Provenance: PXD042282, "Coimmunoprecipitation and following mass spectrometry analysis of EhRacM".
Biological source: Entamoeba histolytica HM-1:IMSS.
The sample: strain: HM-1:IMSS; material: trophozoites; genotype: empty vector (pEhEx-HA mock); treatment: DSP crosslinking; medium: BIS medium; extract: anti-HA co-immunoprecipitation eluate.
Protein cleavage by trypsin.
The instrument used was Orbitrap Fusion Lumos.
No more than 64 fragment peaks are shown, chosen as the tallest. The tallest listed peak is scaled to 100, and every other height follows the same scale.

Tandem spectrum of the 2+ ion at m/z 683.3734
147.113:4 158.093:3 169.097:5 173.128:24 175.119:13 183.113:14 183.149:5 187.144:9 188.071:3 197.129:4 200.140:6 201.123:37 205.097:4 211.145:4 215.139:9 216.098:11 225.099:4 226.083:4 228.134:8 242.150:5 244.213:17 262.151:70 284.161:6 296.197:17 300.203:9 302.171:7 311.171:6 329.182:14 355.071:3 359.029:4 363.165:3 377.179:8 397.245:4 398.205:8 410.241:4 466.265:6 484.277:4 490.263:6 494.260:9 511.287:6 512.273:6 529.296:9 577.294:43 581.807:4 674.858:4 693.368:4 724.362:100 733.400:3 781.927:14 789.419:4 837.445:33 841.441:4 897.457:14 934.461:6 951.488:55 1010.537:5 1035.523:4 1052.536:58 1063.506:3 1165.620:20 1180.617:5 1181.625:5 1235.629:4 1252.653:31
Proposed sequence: ISLTNLFSIDSR
Conf.: 0.99
Modified residues: none
Elemental formula: C60H100N16O20
Monoisotopic mass: 1364.7300 Da
Precursor error: +1.7 ppm
Share of listed intensity explained: 79%
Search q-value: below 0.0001
Protein match: Uncharacterized protein (EHI_035730, B1N2Z1)
Protein's organism: Entamoeba histolytica
Measured neutral mass: 1364.732 Da
Order not shown by the fragments: none
Fragment annotation:
147.113 4 ?
158.093 3 y_1-NH3
169.097 5 ?
173.128 24 a_2
175.119 13 y_1
183.113 14 b_2-H2O
183.149 5 ?
187.144 9 internal LT-CO
188.071 3 ?
197.129 4 internal LT-H2O
200.140 6 internal NL-CO
201.123 37 b_2
205.097 4 ?
211.145 4 ?
215.139 9 internal LT
216.098 11 internal TN
225.099 4 ?
226.083 4 ?
228.134 8 internal NL
242.150 5 ?
244.213 17 ?
262.151 70 y_2
284.161 6 internal SLT-H2O
296.197 17 b_3-H2O
300.203 9 ?
302.171 7 internal SLT
311.171 6 internal LTN-H2O
329.182 14 internal LTN
355.071 3 ?
359.029 4 ?
363.165 3 ?
377.179 8 y_3
397.245 4 b_4-H2O
398.205 8 ?
410.241 4 ?
466.265 6 ?
484.277 4 ?
490.263 6 y_4
494.260 9 ?
511.287 6 b_5-H2O
512.273 6 b_5-NH3
529.296 9 b_5
577.294 43 y_5
581.807 4 ?
674.858 4 precursor-NH3^2
693.368 4 ?
724.362 100 y_6
733.400 3 ?
781.927 14 ?
789.419 4 ?
837.445 33 y_7
841.441 4 ?
897.457 14 ?
934.461 6 y_8-NH3
951.488 55 y_8
1010.537 5 ?
1035.523 4 ?
1052.536 58 y_9
1063.506 3 ?
1165.620 20 y_10
1180.617 5 ?
1181.625 5 ?
1235.629 4 y_11-NH3
1252.653 31 y_11